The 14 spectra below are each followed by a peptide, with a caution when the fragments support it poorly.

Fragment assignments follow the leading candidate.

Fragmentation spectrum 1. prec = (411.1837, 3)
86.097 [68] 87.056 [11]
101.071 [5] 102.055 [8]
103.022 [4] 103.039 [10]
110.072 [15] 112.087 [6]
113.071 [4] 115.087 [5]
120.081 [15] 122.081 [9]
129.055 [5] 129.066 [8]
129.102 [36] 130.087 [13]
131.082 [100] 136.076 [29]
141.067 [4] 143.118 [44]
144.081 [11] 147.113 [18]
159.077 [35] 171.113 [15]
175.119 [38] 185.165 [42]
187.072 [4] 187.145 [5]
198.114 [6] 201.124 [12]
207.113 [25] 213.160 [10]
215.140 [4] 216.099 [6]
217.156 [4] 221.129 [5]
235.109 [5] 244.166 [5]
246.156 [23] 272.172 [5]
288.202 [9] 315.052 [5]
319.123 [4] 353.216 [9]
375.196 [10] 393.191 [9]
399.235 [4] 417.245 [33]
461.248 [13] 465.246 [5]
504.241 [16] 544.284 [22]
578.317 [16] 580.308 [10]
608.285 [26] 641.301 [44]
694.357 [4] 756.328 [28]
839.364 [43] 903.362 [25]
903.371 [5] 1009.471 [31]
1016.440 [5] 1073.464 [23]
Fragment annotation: 175.119 y1 +R, 246.156 y2 +A, 375.196 y3 +E, 504.241 y4 +E, 641.301 y5 +H, 756.328 y6 +D, 903.362 y7 +M(ox), 1016.440 y8 +I, 1073.464 y9 +G, 159.077 b2 +SA, 216.099 b3 +G, 839.364 y7-CH4SO, 1009.471 y9-CH4SO, 141.067 b2-H2O, 131.082 a2, 101.071 internal AG-CO, 129.066 internal AG, 143.118 internal GI-CO, 171.113 internal GI, 86.097 immonium L/I, 102.055 immonium E, 110.072 immonium H, 112.087 immonium R-NH3
Leading candidate: SAGIM(ox)DHEEAR, high

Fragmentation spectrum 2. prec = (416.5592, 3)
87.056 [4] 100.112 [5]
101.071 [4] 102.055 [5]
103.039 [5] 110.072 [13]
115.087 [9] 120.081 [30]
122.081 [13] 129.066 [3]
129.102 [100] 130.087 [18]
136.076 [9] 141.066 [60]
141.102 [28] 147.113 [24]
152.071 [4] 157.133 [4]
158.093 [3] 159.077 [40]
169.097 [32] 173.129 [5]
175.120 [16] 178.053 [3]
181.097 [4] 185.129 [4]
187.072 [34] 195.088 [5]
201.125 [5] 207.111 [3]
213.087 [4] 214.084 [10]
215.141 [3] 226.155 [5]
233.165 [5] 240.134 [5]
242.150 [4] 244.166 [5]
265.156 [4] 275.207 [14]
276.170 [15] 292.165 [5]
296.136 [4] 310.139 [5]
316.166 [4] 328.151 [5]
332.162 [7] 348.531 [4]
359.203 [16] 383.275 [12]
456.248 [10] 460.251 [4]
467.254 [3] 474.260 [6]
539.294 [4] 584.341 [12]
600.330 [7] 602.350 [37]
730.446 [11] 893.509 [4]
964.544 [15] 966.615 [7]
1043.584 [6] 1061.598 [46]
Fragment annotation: no assignments
Leading candidate: not identified

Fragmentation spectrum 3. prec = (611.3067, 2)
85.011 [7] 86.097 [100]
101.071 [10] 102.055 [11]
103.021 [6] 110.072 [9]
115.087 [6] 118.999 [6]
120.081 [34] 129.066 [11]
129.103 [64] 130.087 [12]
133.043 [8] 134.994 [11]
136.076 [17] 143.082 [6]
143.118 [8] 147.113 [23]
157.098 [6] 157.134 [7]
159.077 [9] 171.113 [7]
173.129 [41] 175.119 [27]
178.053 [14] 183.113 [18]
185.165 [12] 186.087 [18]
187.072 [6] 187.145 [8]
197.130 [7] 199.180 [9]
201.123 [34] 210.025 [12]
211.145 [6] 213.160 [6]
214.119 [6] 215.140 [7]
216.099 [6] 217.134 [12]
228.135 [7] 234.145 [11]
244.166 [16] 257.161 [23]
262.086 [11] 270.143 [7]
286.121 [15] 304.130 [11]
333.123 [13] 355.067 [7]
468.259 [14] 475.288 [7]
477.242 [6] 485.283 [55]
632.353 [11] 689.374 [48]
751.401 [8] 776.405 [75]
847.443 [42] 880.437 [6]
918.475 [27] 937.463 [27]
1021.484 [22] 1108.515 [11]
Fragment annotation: 147.113 y1 +K, 234.145 y2 +S, 475.288 y5 +AGI, 751.401 y7 +FE, 880.437 y8 +E, 937.463 y9 +G, 129.066 b2 +AG, 186.087 b3 +G, 129.103 y1-H2O, 130.087 y1-NH3, 101.071 a2, 214.119 internal GGV, 86.097 immonium L/I, 102.055 immonium E, 120.081 immonium F
Leading candidate: AGGVGEFEAGISK, fairly high

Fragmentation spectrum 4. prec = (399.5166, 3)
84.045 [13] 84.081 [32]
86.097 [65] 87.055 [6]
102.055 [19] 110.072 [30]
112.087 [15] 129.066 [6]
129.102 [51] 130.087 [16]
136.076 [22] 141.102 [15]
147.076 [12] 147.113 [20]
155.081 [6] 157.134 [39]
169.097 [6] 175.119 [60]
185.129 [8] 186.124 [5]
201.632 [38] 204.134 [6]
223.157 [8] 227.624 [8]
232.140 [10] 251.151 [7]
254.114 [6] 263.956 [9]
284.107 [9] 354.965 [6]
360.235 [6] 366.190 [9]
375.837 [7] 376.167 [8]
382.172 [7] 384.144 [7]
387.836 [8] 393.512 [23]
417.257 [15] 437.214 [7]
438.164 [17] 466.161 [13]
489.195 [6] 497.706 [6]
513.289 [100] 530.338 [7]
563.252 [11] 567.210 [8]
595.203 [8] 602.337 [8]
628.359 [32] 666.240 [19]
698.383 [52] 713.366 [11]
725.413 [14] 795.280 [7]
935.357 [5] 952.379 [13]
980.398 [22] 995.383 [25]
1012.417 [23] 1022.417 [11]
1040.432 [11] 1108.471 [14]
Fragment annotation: 175.119 y1 +R, 201.632 y3^2 +AR, 602.337 y5 +AE, 366.190 y6^2 +E, 1012.417 y8 +NE(ca), 563.252 y9^2 +L, 375.837 y9^3, 185.129 b2 +AL, 466.161 b4 +NE(ca), 595.203 b5 +E, 666.240 b6 +A, 795.280 b7 +E, 1022.417 b9 +AR, 513.289 y4-H2O, 713.366 y6-H2O, 995.383 y8-NH3, 497.706 y8-H2O^2, 1108.471 y9-NH3, 157.134 a2, 438.164 a4, 567.210 a5, 393.512 precursor-H2O^3, 84.045 immonium E-H2O, 86.097 immonium L/I, 87.055 immonium N, 102.055 immonium E, 112.087 immonium R-NH3
Leading candidate: ALNEEAEARR and a calcium ion in place of two protons (+37.947 Da), position not fixed by the fragments, fairly high

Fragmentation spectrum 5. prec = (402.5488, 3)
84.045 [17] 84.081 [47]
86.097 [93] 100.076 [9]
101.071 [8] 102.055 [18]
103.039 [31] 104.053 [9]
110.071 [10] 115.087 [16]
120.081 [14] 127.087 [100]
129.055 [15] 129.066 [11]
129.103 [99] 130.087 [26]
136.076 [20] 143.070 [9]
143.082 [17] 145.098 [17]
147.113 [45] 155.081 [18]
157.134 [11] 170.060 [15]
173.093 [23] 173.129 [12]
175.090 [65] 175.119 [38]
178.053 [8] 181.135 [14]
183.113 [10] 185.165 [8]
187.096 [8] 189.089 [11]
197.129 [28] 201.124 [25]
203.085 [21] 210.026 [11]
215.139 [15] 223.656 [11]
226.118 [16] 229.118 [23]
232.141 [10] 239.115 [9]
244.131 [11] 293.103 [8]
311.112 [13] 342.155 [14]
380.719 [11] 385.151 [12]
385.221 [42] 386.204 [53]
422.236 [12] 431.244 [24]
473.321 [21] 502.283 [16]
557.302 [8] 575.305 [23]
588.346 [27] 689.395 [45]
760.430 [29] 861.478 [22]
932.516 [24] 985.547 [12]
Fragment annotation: 175.119 y1 +R, 232.141 y2 +G, 473.321 y4 +KI, 588.346 y5 +D, 689.395 y6 +T, 760.430 y7 +A, 380.719 y7^2, 861.478 y8 +T, 431.244 y8^2, 932.516 y9 +A, 502.283 y10^2 +A, 203.085 b2 +AM, 422.236 y8-H2O^2, 985.547 y10-H2O, 175.090 a2, 226.118 internal AAT-H2O, 244.131 internal AAT, 84.081 immonium K-NH3, 86.097 immonium L/I, 104.053 immonium M
Leading candidate: AMAATATDKIGR, high

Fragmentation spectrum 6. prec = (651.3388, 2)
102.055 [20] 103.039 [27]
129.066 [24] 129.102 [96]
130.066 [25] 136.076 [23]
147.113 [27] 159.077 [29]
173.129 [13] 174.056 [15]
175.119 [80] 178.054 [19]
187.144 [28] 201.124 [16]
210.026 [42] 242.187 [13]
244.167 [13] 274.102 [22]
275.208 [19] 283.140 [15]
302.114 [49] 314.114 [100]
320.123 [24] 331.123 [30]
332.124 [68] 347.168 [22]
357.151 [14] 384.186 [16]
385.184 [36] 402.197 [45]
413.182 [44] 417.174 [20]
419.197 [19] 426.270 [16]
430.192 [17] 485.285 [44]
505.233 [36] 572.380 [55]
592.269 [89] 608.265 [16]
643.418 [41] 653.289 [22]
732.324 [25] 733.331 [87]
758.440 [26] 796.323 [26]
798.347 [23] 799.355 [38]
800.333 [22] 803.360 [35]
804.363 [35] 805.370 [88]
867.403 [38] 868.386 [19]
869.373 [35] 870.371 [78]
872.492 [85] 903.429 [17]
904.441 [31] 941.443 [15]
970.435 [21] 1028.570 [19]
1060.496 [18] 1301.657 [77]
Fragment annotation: 147.113 y1 +K, 275.208 y2 +K, 572.380 y5 +PSL, 643.418 y6 +A, 758.440 y7 +D, 872.492 y8 +N, 1028.570 y10 +GV, 159.077 b2 +TG, 274.102 b3 +D, 331.123 b4 +G, 430.192 b5 +V, 129.102 y1-H2O, 402.197 a5
Leading candidate: TGDGVNDAPSLKK, high

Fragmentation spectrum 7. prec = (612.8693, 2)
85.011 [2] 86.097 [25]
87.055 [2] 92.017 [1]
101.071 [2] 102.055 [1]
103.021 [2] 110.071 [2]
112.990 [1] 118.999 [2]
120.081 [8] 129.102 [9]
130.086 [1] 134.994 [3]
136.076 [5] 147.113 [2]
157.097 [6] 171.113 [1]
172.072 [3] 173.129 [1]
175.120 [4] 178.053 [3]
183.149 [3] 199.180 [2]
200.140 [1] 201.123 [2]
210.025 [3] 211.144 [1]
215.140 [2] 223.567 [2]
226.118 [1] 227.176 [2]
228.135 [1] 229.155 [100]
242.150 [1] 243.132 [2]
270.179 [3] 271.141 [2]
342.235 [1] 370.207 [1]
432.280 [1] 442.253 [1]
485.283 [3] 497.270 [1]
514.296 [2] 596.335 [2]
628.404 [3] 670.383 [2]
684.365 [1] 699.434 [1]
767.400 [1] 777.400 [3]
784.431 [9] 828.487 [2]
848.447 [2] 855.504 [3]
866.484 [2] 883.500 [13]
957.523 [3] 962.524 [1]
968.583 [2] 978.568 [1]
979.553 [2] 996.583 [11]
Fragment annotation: 229.155 y2 +PL, 342.235 y3 +L, 200.140 b2 +KA, 514.296 b5 +SLN, 670.383 b7 +VG, 784.431 b8 +N, 883.500 b9 +V, 442.253 b9^2, 996.583 b10 +L, 211.144 y2-H2O, 497.270 b5-NH3, 596.335 b6-NH3, 767.400 b8-NH3, 978.568 b10-H2O, 979.553 b10-NH3, 855.504 a9, 968.583 a10, 129.102 internal VG-CO, 157.097 internal VG, 172.072 internal GN, 173.129 internal SL-CO, 201.123 internal SL, 228.135 internal LN, 271.141 internal NVG, 370.207 internal VGNV, 86.097 immonium L/I, 87.055 immonium N
Leading candidate: KASLNVGNVLPL, high

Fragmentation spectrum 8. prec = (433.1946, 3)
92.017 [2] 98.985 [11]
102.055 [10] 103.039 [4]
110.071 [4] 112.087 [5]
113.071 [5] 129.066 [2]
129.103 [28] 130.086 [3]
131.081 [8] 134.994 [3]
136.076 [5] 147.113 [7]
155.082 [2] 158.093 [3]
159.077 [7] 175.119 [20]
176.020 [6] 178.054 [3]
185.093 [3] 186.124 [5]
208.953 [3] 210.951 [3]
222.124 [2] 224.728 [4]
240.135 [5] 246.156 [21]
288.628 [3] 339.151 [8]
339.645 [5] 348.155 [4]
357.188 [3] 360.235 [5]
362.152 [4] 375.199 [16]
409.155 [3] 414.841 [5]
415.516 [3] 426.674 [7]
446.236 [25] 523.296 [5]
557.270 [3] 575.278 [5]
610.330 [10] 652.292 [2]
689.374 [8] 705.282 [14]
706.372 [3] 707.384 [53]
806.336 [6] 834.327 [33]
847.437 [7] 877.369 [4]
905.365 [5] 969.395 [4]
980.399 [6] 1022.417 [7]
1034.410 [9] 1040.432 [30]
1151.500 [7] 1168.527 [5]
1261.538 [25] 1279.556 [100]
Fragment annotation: 175.119 y1 +R, 246.156 y2 +A, 375.199 y3 +E, 446.236 y4 +A, 575.278 y5 +E, 969.395 y8 +LNE(ca), 1040.432 y9 +A, 1168.527 y10 +K, 362.152 b6^2, 426.674 b7^2 +E, 158.093 y1-NH3, 357.188 y3-H2O, 557.270 y5-H2O, 1022.417 y9-H2O, 1151.500 y10-NH3, 240.135 b2-H2O, 705.282 b6-H2O, 834.327 b7-H2O, 905.365 b8-H2O, 1034.410 b9-H2O, 102.055 a1, 112.087 immonium R-NH3
Leading candidate: EKALNEEAEAR with a calcium ion in place of two protons (+37.947 Da) (unlocalised), fairly high

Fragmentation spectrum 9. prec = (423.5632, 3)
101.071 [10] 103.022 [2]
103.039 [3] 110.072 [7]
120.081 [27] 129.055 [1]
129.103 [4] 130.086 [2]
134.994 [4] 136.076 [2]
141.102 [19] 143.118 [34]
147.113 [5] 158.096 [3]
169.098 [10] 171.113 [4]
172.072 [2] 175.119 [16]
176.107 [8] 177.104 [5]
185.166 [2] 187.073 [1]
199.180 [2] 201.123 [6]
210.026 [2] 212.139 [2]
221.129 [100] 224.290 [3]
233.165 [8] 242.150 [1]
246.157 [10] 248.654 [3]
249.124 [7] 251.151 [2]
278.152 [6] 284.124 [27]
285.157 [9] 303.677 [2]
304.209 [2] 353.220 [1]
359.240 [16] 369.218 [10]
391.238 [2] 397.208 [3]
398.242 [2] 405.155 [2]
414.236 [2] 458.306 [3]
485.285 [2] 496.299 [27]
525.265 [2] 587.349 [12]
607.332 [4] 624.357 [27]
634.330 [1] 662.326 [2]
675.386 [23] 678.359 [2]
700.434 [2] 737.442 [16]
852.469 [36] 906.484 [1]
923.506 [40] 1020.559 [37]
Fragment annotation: 175.119 y1 +R, 246.157 y2 +A, 359.240 y3 +L, 496.299 y4 +H, 248.654 y4^2, 624.357 y5 +Q, 737.442 y6 +I, 852.469 y7 +D, 923.506 y8 +A, 1020.559 y9 +P, 249.124 b2 +TF, 607.332 y5-NH3, 906.484 y8-NH3, 221.129 a2, 141.102 internal PA-CO, 169.098 internal PA, 187.073 internal AD, 242.150 internal IQ, 251.151 internal HL, 284.124 internal PAD, 397.208 internal PADI, 525.265 internal PADIQ, 662.326 internal PADIQH, 101.071 immonium Q, 110.072 immonium H, 120.081 immonium F
Leading candidate: TFPADIQHLAR, high

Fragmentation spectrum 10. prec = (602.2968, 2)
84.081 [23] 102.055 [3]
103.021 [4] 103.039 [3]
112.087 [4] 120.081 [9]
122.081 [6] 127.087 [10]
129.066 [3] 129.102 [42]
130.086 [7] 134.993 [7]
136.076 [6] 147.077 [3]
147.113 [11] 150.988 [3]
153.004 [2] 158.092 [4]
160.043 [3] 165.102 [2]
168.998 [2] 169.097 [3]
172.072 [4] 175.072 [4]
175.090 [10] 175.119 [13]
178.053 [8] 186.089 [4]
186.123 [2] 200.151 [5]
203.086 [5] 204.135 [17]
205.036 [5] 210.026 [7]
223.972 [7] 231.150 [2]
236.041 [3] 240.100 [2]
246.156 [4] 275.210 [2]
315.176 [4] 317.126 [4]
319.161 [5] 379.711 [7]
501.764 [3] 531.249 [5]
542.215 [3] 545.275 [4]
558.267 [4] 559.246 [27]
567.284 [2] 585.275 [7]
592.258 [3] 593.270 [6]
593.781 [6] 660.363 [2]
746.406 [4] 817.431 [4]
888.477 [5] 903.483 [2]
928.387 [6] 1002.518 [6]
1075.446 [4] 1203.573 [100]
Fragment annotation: 147.113 y1 +K, 204.135 y2 +G, 319.161 y3 +D, 660.363 y6 +EIV, 903.483 y8 +DK, 545.275 y10^2 +GE, 172.072 b2 +NG, 129.102 y1-H2O, 130.086 y1-NH3, 186.123 y2-H2O, 593.781 precursor-NH3^2, 84.081 immonium K-NH3, 102.055 immonium E
Leading candidate: NGEDKEIVDGK, fairly high

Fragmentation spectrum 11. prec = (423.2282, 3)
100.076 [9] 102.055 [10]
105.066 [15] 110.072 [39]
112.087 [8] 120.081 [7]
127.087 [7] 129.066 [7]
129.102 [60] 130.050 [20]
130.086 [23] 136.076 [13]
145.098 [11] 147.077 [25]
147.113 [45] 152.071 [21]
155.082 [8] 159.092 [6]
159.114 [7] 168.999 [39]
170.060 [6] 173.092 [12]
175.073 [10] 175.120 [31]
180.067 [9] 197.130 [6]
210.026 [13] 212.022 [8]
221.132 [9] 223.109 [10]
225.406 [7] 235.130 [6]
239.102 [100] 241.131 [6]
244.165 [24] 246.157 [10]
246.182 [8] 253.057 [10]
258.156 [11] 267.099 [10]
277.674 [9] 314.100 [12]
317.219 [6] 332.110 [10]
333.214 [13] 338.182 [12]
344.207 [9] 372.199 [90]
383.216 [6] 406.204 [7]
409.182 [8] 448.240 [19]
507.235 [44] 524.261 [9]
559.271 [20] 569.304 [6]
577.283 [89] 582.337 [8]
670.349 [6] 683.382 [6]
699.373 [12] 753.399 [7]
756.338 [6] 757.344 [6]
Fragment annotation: 147.113 y1 +K, 244.165 y2 +P, 569.304 y5 +HST, 670.349 y6 +T, 258.156 b2 +TR, 372.199 b3 +N, 699.373 b6 +P(ox)LT, 129.102 y1-H2O, 130.086 y1-NH3, 383.216 y7-H2O^2, 241.131 b2-NH3, 344.207 a3, 110.072 immonium H, 112.087 immonium R-NH3
Leading candidate: TRNP(ox)LTHSTPK, very low; or TRNPLTHSTP(ox)K, very low; or TRNPLTH(ox)STPK, very low

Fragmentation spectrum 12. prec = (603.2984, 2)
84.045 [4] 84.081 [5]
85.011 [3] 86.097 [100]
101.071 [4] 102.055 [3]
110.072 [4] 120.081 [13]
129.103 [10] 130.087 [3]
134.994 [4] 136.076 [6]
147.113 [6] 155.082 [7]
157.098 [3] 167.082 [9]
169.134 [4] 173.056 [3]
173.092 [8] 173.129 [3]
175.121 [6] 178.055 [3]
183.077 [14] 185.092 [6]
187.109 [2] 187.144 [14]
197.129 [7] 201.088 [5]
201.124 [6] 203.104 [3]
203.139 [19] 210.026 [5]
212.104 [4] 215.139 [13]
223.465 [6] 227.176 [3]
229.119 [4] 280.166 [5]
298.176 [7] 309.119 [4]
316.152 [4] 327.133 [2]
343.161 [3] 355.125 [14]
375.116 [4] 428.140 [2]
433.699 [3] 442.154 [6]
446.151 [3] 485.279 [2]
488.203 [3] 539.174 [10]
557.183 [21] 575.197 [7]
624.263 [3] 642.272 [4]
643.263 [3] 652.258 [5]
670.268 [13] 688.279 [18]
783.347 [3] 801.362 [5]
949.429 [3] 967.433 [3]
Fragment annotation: 203.139 y2 +LA, 201.088 b2 +EA, 575.197 b6, 688.279 b7 +I, 801.362 b8 +L, 183.077 b2-H2O, 355.125 b4-H2O, 442.154 b5-H2O, 557.183 b6-H2O, 670.268 b7-H2O, 783.347 b8-H2O, 102.055 a1, 173.092 a2, 173.056 internal GD, 185.092 internal TT-H2O, 187.144 internal LT-CO, 197.129 internal LT-H2O, 201.124 internal DI-CO, 203.104 internal TT, 215.139 internal LT, 227.176 internal IL, 229.119 internal DI, 316.152 internal SDI, 375.116 internal GDSD, 84.045 immonium E-H2O, 86.097 immonium L/I
Leading candidate: EAGDSDILTTLA, fairly high

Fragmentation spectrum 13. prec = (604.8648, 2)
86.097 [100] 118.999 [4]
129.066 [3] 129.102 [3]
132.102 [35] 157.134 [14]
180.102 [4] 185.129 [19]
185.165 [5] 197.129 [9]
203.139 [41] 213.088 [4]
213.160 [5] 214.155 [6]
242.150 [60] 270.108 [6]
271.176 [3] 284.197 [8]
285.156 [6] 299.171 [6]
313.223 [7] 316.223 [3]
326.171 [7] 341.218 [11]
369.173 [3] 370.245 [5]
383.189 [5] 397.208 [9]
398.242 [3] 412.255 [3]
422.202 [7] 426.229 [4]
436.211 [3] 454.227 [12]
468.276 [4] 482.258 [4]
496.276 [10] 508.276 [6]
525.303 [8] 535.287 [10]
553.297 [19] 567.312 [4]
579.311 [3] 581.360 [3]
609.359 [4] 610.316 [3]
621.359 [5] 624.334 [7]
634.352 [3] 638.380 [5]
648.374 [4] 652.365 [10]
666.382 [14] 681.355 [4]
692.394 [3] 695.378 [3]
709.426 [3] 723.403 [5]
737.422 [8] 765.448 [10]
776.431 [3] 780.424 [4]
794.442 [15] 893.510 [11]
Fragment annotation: 132.102 y1 +L, 203.139 y2 +A, 316.223 y3 +L, 129.066 b2 +GA, 242.150 b3 +I, 341.218 b4 +V, 398.242 b5 +G, 610.316 b7 +PD, 723.403 b8 +L, 794.442 b9 +A, 893.510 b10 +V, 185.129 y2-H2O, 776.431 b9-H2O, 214.155 a3, 313.223 a4, 370.245 a5, 185.165 internal IV-CO, 213.088 internal PD, 213.160 internal IV, 270.108 internal GPD, 284.197 internal AIV, 326.171 internal PDL, 397.208 internal PDLA, 496.276 internal PDLAV, 609.359 internal PDLAVL, 86.097 immonium L/I
Leading candidate: GAIVGPDLAVLAL, high

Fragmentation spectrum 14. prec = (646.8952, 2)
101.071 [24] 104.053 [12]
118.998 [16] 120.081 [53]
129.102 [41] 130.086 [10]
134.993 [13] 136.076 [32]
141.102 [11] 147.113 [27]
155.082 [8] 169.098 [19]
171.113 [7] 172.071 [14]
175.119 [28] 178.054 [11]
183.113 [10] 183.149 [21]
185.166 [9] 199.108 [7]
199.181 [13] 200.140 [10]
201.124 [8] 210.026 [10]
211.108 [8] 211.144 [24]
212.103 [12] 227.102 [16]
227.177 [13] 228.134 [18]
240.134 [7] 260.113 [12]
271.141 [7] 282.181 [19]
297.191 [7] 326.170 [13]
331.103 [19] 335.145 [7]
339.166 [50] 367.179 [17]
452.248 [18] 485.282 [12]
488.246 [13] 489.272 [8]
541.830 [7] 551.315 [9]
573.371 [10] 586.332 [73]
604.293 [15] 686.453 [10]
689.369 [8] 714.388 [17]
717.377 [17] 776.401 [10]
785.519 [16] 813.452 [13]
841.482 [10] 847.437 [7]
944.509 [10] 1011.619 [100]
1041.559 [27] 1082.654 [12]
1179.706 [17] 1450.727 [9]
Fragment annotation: 147.113 y1 +K, 573.371 y5, 686.453 y6 +L, 785.519 y7 +V, 1011.619 y9 +PE, 1082.654 y10 +A, 541.830 y10^2, 1179.706 y11 +P, 211.144 b2 +IP, 282.181 b3 +A, 129.102 y1-H2O, 130.086 y1-NH3, 183.149 a2, 326.170 internal PEV, 101.071 immonium Q
Leading candidate: IPAPEVLAVQKK, fairly high

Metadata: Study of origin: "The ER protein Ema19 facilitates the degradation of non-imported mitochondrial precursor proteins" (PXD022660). Species listed for the study: Chlamydomonas reinhardtii and Saccharomyces cerevisiae. Cleavage enzyme: trypsin. Acquisition was done on Q Exactive HF. Processing: isotope clusters collapsed and converted to charge 1; other peaks left as measured.